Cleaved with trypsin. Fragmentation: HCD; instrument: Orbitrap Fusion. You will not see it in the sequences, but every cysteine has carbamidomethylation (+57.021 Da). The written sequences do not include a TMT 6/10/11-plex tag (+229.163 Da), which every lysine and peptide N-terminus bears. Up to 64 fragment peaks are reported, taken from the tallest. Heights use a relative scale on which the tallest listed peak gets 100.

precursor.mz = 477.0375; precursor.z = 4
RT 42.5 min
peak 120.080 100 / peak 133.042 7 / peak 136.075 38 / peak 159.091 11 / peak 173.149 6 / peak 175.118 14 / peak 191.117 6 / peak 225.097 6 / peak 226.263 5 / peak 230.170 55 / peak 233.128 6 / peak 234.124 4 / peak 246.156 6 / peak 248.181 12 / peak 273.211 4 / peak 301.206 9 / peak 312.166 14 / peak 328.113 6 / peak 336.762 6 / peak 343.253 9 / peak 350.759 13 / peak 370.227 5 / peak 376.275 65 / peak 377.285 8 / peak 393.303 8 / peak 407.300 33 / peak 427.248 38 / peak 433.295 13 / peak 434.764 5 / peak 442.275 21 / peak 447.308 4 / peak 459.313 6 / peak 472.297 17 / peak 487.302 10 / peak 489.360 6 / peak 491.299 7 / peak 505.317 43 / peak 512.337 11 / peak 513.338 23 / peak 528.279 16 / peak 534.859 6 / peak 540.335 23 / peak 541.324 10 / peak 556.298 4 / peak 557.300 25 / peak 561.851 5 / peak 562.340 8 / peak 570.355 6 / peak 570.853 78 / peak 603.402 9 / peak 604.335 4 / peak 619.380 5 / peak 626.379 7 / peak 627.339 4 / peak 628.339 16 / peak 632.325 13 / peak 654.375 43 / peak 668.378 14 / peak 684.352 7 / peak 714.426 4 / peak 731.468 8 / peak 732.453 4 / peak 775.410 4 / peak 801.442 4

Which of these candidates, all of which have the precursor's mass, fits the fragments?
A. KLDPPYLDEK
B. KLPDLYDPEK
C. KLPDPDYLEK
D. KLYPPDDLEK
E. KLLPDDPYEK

Choice E, KLLPDDPYEK. Count of matched b and y ions: 3 for A, 4 for B, 3 for C, 3 for D and 8 for E.

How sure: 98%
Peaks accounted for:
- b6++, 570.853
- y1, 376.275
- intact tag, 230.170
- y2, 505.317
- Imm-Y, 136.075
- b3++, 407.300
- b5++, 513.338
- y3, 668.378
- b2++, 350.759
- y2-H2O, 487.302
- b6-NH3++, 562.340
- internal PDD, 328.113
- b6-H2O++, 561.851
- b7++, 619.380